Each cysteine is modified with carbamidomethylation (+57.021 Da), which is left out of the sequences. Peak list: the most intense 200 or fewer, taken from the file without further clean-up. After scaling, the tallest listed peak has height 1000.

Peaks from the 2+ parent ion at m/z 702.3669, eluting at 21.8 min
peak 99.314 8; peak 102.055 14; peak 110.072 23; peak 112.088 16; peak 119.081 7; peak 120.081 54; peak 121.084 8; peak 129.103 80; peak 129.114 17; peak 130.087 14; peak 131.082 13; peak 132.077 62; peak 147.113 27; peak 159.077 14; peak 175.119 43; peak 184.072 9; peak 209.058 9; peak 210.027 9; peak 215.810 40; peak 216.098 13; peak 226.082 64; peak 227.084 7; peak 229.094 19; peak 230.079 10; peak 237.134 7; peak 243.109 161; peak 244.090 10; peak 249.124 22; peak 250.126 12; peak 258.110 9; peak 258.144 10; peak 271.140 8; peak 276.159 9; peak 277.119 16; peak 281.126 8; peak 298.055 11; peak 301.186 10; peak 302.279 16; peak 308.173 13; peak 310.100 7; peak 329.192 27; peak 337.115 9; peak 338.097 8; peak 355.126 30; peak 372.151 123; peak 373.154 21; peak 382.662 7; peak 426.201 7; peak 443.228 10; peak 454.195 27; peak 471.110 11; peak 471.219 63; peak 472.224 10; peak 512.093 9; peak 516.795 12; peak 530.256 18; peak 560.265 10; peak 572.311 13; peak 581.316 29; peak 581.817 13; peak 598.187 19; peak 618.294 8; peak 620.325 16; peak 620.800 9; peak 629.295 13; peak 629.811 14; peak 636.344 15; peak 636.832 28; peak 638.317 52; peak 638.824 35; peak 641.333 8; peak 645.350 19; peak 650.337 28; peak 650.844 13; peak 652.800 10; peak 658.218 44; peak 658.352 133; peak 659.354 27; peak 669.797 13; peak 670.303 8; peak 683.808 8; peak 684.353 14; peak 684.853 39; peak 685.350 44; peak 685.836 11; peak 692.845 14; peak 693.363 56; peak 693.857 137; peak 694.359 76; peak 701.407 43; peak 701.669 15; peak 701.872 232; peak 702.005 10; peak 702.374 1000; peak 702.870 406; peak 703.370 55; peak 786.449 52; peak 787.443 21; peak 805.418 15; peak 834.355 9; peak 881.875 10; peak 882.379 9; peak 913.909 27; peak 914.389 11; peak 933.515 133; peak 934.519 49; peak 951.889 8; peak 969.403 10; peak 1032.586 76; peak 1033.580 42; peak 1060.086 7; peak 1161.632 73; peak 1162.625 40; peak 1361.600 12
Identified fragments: 243.109 -> b2, 693.857 -> parent-NH3^2, 933.515 -> y7, 658.352 -> y5, 372.151 -> b3, 129.103 -> y1-H2O, 1032.586 -> y8, 694.359 -> parent-NH3^2 M+1, 1161.632 -> y9, 226.082 -> b2-NH3, 471.219 -> b4, 693.363 -> parent-H2O^2, 120.081 -> imm(F), 786.449 -> y6, 934.519 -> y7 M+1, 1033.580 -> y8 M+1, 1162.625 -> y9 M+1, 355.126 -> b3-NH3, 581.316 -> y9^2, 636.832 -> y10-NH3^2, 659.354 -> y5 M+1, 454.195 -> b4-NH3, 147.113 -> y1, 373.154 -> b3 M+1, 645.350 -> y10^2, 129.114 -> imm(R), 112.088 -> imm(R-NH3), 636.344 -> y10-H2O^2, 130.087 -> y1-NH3, 102.055 -> imm(E), 581.817 -> y9^2 M+1, 572.311 -> y9-H2O^2, 516.795 -> y8^2, 258.144 -> y2-H2O, 472.224 -> b4 M+1, 443.228 -> a4, 276.159 -> y2, 620.800 -> b10-NH3^2, 258.110 -> int QE, 121.084 -> imm(F) M+1, 618.294 -> b5, 227.084 -> b2-NH3 M+1
Peptide matches:
- NQEVFKPREEK (near certain)
Mods: none
Formula: C61H98N18O20
Calculated monoisotopic mass: 1402.7205 Da
Precursor error: -0.9 ppm
Bond coverage: 8 of 10
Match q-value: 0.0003
Protein: AAA+ ATPase domain-containing protein (Esi_0453_0018, D7G1N3)
Protein's organism: Ectocarpus siliculosus
Neutral mass: 1402.719 Da
Order not shown by the fragments: P7-E9

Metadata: The origin of the sample is Ectocarpus siliculosus. The sample: strain: Ec32; material: histones from isolated nuclei; extract: acid-extracted histones, SDS-PAGE gel band, protease digest. The proteins were cleaved with trypsin. Recorded with HCD fragmentation (instrument: Q Exactive HF-X).